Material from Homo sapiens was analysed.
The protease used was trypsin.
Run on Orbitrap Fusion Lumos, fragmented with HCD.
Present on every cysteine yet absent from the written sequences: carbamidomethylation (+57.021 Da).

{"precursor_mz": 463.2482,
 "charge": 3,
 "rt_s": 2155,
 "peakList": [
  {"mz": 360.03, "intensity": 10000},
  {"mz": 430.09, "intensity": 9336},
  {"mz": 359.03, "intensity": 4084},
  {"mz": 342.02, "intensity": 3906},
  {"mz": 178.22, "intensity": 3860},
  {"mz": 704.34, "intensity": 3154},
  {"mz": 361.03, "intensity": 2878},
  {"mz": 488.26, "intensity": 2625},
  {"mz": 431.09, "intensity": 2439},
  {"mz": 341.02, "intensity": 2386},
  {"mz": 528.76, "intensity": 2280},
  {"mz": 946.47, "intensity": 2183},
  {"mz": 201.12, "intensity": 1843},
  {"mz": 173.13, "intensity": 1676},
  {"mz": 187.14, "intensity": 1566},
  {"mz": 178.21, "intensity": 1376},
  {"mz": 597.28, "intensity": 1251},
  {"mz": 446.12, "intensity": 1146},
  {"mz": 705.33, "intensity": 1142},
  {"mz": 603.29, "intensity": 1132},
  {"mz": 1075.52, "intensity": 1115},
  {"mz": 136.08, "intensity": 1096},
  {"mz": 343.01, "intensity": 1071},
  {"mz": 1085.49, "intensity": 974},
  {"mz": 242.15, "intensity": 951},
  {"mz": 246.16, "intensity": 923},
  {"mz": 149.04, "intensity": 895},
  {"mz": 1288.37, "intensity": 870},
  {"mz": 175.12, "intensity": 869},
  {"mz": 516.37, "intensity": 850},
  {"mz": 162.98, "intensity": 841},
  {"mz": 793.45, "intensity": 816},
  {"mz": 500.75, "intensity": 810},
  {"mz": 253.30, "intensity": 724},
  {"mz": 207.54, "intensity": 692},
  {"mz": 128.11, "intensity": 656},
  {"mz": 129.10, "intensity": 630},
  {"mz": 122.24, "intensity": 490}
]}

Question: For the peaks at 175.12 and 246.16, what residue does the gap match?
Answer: The difference is 71.04, which corresponds to alanine (A), residue mass 71.04.

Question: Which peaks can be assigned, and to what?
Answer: a2 = 173.13, y1 = 175.12, b2 = 201.12, y2 = 246.16, y4 = 488.26, y8-H2O²⁺ = 528.76, y5 = 603.29, y6 = 704.34, y7 = 946.47

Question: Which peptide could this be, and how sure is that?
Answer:
  VTIQK[+114.0429]TDNQAR [99%]

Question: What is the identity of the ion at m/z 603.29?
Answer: The peak at m/z 603.29 is the ion y5, which here means the last 5 residues (DNQAR), charge 1+.

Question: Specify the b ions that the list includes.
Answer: b2.

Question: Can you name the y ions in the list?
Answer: y1, y2, y4, y5, y6 and y7.